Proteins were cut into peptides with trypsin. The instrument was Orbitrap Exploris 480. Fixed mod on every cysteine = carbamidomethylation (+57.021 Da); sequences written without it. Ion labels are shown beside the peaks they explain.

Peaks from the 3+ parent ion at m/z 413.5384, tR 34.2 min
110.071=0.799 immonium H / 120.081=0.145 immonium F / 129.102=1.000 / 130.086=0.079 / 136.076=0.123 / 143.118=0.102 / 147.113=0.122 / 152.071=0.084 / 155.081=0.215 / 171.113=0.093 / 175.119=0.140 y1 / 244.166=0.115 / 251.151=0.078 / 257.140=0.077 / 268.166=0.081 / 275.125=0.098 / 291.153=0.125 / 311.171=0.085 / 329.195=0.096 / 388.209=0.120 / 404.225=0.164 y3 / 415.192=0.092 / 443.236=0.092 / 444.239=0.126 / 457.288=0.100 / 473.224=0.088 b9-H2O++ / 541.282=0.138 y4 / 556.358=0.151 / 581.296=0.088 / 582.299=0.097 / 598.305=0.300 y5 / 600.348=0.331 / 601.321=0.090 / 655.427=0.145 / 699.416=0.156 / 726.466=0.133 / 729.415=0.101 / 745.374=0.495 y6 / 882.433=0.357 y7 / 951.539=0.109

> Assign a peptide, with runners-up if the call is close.
EAGVHFGHQTR
Confidence in the match: near certain, 99%

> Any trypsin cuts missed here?
None were missed.

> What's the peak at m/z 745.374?
mz=745.374; ion=y6; description=the last 6 residues (FGHQTR), charge 1+

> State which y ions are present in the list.
y1, y3, y4, y5, y6 and y7.